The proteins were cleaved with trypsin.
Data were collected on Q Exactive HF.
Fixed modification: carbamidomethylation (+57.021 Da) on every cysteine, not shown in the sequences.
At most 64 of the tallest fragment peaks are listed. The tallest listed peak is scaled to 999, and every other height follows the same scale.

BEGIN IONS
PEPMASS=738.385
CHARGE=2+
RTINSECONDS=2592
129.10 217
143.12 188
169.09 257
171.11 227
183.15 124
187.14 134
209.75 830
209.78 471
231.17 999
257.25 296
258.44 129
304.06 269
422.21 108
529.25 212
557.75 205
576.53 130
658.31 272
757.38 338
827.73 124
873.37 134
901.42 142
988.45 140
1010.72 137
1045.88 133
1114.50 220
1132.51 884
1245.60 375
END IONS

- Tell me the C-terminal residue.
  The residue is valine (V).

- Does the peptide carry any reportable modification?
  No modifications to list.

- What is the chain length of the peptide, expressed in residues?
  15 residues in total.

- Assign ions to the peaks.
    231.17 y2 +LV
  171.11 b2 +VA
  658.31 b6
  757.38 b7 +V
  901.42 b9 +SG
  988.45 b10 +S
  1132.51 b12 +SG
  1245.60 b13 +I
  529.25 b11-H2O(2+)
  1114.50 b12-H2O
  557.75 b12-H2O(2+)
  143.12 a2

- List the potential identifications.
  {"VADDKEVSGSSGILV": "99%"}

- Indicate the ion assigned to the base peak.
  m/z 231.17 is labelled y2, which refers to the last 2 residues (LV), charge 1+.

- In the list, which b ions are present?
  b2, b6, b7, b9, b10, b12 and b13.

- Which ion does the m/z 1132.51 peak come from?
  It is b12 at m/z 1132.51: the first 12 residues (VADDKEVSGSSG), charge 1+.

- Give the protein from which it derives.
  Prefoldin subunit protein (TGME49_293580, A0A125YPK5), residues 156 to 170.